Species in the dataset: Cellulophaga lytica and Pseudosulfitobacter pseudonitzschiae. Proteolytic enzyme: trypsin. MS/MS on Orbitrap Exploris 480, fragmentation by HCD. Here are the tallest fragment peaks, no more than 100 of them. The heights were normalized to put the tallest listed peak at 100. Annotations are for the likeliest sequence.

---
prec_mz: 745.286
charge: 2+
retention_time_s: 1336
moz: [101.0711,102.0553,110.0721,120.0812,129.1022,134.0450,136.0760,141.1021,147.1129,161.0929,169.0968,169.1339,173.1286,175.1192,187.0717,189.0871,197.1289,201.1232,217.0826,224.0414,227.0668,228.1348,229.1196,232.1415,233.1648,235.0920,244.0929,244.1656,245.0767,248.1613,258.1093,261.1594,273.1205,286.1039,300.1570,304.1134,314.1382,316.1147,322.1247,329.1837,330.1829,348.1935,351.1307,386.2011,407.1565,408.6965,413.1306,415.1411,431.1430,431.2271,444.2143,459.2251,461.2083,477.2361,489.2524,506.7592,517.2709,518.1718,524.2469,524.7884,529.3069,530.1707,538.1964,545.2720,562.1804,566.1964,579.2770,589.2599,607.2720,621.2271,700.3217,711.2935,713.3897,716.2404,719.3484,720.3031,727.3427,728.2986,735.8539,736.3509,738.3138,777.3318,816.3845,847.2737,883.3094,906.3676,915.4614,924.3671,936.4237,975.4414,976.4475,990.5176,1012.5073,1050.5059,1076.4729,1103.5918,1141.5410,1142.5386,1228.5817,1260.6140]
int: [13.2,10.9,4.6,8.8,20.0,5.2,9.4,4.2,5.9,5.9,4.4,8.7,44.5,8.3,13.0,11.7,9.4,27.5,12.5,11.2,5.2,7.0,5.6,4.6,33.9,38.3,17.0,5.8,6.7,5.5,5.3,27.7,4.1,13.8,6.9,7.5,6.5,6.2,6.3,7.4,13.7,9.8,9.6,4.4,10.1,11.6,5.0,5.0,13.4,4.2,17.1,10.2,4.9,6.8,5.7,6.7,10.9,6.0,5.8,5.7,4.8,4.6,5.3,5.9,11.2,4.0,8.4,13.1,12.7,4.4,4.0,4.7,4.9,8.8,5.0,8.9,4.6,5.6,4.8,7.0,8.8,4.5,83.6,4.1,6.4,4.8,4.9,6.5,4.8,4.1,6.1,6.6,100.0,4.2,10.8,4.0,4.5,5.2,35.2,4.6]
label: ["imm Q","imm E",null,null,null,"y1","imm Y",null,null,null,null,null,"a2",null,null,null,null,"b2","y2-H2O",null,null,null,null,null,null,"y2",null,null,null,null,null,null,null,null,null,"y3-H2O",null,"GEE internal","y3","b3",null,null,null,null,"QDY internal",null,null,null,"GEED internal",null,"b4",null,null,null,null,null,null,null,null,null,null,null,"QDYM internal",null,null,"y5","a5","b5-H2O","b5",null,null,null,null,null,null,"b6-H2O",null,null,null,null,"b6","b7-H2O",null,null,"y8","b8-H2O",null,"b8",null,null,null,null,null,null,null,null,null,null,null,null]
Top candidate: TVQDYMGEEDSTD (confidence 99%)
Elemental formula: C59H88N14O29S | Bonds covered: 9 of 12 | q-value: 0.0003 | From protein: Gliding motility-associated lipoprotein GldK (Celly_0759, F0RCB4) | Residues: 434-446 | Protein's organism: Cellulophaga lytica | Neutral mass: 1488.557 Da | Residues whose order the peaks leave open: T1-V2, G7-E8, E9-D10
Another precursor seems to contribute: IFSEPVPANETER (2+), giving y1 175.1192, b2 261.1594, b3 348.1935, b4 477.2361, y7 816.3845, y9 1012.5073, y11 1228.5817